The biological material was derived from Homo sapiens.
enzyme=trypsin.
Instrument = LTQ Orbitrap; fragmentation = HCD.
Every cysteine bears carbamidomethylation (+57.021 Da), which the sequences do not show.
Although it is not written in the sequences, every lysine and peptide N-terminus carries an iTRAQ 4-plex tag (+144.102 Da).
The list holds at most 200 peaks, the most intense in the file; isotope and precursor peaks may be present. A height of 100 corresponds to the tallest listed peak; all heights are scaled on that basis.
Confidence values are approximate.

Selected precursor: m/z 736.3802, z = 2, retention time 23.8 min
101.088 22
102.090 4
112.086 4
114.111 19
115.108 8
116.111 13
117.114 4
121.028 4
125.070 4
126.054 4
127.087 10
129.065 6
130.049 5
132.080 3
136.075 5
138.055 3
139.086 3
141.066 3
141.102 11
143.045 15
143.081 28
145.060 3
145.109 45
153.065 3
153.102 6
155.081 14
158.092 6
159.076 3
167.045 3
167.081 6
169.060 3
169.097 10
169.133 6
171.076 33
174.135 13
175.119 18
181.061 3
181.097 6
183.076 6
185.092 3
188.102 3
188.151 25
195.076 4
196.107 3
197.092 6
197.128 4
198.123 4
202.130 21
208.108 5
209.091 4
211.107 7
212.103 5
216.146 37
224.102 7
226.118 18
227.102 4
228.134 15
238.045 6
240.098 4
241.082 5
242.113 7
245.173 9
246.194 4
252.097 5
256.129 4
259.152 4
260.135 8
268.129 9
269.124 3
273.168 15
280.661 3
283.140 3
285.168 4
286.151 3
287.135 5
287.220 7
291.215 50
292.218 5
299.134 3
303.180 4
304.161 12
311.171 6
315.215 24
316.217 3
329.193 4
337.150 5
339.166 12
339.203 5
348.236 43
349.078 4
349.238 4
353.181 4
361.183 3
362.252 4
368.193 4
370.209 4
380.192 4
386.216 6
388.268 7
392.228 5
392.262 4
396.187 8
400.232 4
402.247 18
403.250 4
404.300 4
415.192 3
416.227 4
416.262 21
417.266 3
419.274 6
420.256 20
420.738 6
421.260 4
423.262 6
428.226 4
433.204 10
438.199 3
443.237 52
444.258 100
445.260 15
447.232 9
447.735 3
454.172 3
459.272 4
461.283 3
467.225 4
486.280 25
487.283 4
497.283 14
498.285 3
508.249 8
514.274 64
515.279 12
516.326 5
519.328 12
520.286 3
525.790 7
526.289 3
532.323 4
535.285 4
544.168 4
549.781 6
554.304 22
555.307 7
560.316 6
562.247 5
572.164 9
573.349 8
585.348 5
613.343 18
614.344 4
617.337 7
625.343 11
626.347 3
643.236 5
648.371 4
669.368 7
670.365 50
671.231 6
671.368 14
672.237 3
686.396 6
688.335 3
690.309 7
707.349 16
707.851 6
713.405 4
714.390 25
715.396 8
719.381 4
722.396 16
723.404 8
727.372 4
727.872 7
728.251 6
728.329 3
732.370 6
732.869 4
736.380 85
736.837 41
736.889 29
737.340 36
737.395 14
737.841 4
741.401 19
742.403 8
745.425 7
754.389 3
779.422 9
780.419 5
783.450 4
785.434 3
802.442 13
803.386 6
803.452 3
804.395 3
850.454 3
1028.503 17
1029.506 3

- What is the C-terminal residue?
  Residue: arginine (R).

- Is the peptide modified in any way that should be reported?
  No, none to report.

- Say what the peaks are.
  y(1) +R (175.119) | y(2) +E (304.161) | y(3) +E (433.204) | y(4) +E (562.247) | y(5) +Q (690.309) | y(6) +L (803.386) | y(8) +PQ (1028.503) | b(1) +A (216.146) | b(2) +V (315.215) | b(3) +E (444.258) | b(5) +PQ (669.368) | y(1)-NH3 (158.092) | y(2)-H2O (286.151) | y(2)-NH3 (287.135) | y(3)-H2O (415.192) | a(1) (188.151) | a(2) (287.220) | a(3) (416.262) | p-H2O^2 (727.372) | p-NH3^2 (727.872) | p^2 (736.380) | int. PQL (339.203) | int. QLQ (370.209) | immonium R-NH3 (112.086) | cleaved tag (145.109) | tag reporter (114.111) | tag reporter (115.108) | tag reporter (116.111) | tag reporter (117.114) | b(2) 13C (316.217) | a(3) 13C (417.266) | b(3) 13C (445.260) | y(6) 13C (804.395) | y(8) 13C (1029.506)

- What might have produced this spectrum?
  AVEPQLQEEER [0.99]

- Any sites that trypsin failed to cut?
  None.

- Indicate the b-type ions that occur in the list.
  b1, b2, b3 and b5.

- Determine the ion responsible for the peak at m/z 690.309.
  Peak at m/z 690.309, assigned y(5): the last 5 residues (QEEER), charge 1+.